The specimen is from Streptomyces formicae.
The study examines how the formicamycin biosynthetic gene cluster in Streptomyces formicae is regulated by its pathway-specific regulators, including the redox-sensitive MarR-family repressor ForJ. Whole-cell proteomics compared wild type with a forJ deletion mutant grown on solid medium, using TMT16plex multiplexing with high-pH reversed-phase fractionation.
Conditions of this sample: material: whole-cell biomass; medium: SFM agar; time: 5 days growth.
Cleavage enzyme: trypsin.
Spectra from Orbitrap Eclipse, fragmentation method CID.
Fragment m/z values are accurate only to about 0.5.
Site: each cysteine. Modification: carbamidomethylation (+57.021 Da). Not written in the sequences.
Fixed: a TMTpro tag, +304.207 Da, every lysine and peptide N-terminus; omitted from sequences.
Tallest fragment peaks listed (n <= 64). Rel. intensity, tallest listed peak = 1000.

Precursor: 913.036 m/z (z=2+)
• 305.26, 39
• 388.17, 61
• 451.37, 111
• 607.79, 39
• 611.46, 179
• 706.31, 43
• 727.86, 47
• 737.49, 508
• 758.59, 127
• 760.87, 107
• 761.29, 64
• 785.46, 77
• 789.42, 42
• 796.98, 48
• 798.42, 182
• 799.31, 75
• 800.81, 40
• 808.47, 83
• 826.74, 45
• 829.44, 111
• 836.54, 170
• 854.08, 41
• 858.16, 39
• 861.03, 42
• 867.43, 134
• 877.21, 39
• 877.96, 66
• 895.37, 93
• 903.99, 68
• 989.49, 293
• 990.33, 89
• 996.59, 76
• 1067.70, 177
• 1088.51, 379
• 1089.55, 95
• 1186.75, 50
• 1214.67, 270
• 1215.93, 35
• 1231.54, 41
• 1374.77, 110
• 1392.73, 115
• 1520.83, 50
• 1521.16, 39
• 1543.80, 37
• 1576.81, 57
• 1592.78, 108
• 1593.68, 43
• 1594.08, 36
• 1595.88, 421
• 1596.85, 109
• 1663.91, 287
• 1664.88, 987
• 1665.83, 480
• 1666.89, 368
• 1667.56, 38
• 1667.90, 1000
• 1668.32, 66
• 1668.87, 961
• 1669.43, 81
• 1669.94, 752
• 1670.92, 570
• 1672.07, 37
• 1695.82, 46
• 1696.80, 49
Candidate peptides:
1) KVCAFCK, probability 99%
Mods: only the fixed ones
Chemical formula: C63[13C]21H140N14[15N]6O19S2
Species: Streptomyces formicae
Peak labels: 451.37 -> y1, 611.46 -> y2, 758.59 -> y3, 829.44 -> y4, 989.49 -> y5, 1088.51 -> y6, 737.49 -> b1, 836.54 -> b2, 996.59 -> b3, 1067.70 -> b4, 1214.67 -> b5, 1374.77 -> b6, 808.47 -> a2, 1186.75 -> a5, 903.99 -> prec-H2O²⁺, 990.33 -> y5 M+1, 1089.55 -> y6 M+1